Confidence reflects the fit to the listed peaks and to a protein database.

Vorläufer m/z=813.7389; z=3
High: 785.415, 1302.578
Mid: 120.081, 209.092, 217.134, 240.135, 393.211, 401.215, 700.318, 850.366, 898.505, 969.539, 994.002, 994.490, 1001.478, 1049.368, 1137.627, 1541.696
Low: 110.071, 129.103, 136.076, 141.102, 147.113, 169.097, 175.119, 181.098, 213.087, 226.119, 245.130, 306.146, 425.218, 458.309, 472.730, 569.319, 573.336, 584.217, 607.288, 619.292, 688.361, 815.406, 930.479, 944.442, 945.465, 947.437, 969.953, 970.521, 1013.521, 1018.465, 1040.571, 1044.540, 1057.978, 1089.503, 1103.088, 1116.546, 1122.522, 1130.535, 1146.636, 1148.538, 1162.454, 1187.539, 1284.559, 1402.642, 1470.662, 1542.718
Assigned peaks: y_1 = 175.12, y_4 = 458.31, y_5 = 573.34, y_6 = 688.36, y_7 = 785.42, y_7^2 = 393.21, y_8 = 898.51, y_9 = 969.54, y_10 = 1040.57, y_11 = 1137.63, y_11^2 = 569.32, y_19^2 = 945.47, y_20^2 = 994.00, b_2 = 209.09, b_3 = 306.15, b_6 = 607.29, b_9^2 = 472.73, b_10 = 1001.48, b_12 = 1187.54, b_13 = 1302.58, b_14^2 = 700.32, b_15 = 1470.66, b_16 = 1541.70, b_13-H2O = 1284.56, a_2 = 181.10, internal PA-CO = 141.10, internal PA = 169.10, internal DP = 213.09, internal PF-CO = 217.13, internal PAA = 240.14, internal PF = 245.13, H immonium = 110.07, F immonium = 120.08
Assignment: (pyro)-QPPFPGLSHGDADPAALPDDVALR
Confidence: confident, 99%
Formula: C109H163N29O35; Cleavages seen: 17 of 23; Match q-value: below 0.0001; Source protein: Acyl-coenzyme A diphosphatase NUDT19 (Nudt19, P11930); Neutral mass: 2438.195 Da

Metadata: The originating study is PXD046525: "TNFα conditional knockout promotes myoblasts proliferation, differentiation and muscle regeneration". The sample comes from Mus musculus. The sample: material: primary myoblasts; genotype: floxed control (Tnf flox); time: 2 days differentiation; extract: cytoplasmic protein fraction. Enzyme used for proteolysis: trypsin. Mass spectrometer: Orbitrap Exploris 480. Fragmentation method: HCD.